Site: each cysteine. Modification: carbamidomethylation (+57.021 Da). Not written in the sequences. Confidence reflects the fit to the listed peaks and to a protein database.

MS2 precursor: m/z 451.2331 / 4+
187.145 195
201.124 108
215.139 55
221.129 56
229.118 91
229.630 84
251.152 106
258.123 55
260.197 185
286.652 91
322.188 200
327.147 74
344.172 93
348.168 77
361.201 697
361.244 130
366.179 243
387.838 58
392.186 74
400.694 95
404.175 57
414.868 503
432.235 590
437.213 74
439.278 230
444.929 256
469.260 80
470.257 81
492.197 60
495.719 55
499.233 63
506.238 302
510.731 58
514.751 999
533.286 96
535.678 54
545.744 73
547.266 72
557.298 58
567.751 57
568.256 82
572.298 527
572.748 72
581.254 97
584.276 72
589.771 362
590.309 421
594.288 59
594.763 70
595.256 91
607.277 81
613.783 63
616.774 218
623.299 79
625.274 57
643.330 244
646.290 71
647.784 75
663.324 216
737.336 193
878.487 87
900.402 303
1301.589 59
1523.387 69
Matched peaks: 361.201 is y2, 432.235 is y3, 533.286 is y4, 590.309 is y5, 663.324 is b5, 400.694 is b6(2+), 514.751 is b8(2+), 344.172 is y2-NH3, 572.298 is y5-H2O, 286.652 is y5-H2O(2+), 643.330 is y6-H2O, 646.290 is b5-NH3, 392.186 is b6-NH3(2+), 506.238 is b8-NH3(2+), 201.124 is internal-LD-CO, 229.118 is internal-LD, 251.152 is internal-HL, 258.123 is internal-WA, 322.188 is internal-AHL, 366.179 is internal-HLD, 437.213 is internal-AHLD
Ranking:
- KYNWAHLDIAGTAWR (0.99)
Elemental formula: C84H120N24O21; Precursor mass error: -1.5 ppm; Intensity explained: 53%; Cleavages seen: 7 of 14; Neutral mass: 1800.903 Da

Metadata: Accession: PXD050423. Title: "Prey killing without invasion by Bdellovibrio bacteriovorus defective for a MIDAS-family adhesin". Experimental condition: organism: Escherichia coli prey with Bdellovibrio bacteriovorus predator; strain: B. bacteriovorus HD100 Δbd0875 on E. coli S17-1; material: empty bdelloplasts enriched by Percoll gradient; genotype: predator deletion of bd0875 (MIDAS adhesin). Digested with trypsin. The instrument was Q Exactive, and the fragmentation method was HCD.